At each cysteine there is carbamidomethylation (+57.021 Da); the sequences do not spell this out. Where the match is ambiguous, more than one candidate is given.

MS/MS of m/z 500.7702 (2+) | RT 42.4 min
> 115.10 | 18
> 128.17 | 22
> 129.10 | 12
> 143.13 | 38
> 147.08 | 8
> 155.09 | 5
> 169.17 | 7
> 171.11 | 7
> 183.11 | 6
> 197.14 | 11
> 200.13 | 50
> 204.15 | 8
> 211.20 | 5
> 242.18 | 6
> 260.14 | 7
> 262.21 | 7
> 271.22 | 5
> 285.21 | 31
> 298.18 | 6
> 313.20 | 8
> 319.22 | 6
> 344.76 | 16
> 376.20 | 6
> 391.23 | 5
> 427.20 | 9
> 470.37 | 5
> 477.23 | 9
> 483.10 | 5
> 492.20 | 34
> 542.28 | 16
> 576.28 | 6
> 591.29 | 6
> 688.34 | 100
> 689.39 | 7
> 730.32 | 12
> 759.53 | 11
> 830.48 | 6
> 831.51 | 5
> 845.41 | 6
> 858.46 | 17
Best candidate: AAGLPVTEDK
Match confidence: almost certain
Modified residues: none
Formula: C43H73N11O16
Calculated mass: 999.5237 Da
Precursor error: +2.2 ppm
Explained intensity: 64%
Fragment ions:
> 115.10 | 18 [a2]
> 128.17 | 22 [?]
> 129.10 | 12 [?]
> 143.13 | 38 [b2]
> 147.08 | 8 [y1]
> 155.09 | 5 [?]
> 169.17 | 7 [?]
> 171.11 | 7 [?]
> 183.11 | 6 [b3-NH3]
> 197.14 | 11 [?]
> 200.13 | 50 [b3]
> 204.15 | 8 [?]
> 211.20 | 5 [?]
> 242.18 | 6 [?]
> 260.14 | 7 [?]
> 262.21 | 7 [y2]
> 271.22 | 5 [?]
> 285.21 | 31 [a4]
> 298.18 | 6 [?]
> 313.20 | 8 [b4]
> 319.22 | 6 [?]
> 344.76 | 16 [y6++]
> 376.20 | 6 [?]
> 391.23 | 5 [y3]
> 427.20 | 9 [?]
> 470.37 | 5 [?]
> 477.23 | 9 [?]
> 483.10 | 5 [?]
> 492.20 | 34 [y4]
> 542.28 | 16 [?]
> 576.28 | 6 [?]
> 591.29 | 6 [y5]
> 688.34 | 100 [y6]
> 689.39 | 7 [y6 isotope]
> 730.32 | 12 [?]
> 759.53 | 11 [?]
> 830.48 | 6 [?]
> 831.51 | 5 [?]
> 845.41 | 6 [?]
> 858.46 | 17 [y8]

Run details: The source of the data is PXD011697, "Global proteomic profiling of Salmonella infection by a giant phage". The material is from Salmonella phage SPN3US. Conditions of this sample: material: cells; medium: M9CA medium with glucose. The proteins underwent trypsin digestion. Source instrument: Orbitrap Fusion Lumos. MS2 resolution: low (0.5 m/z tolerance).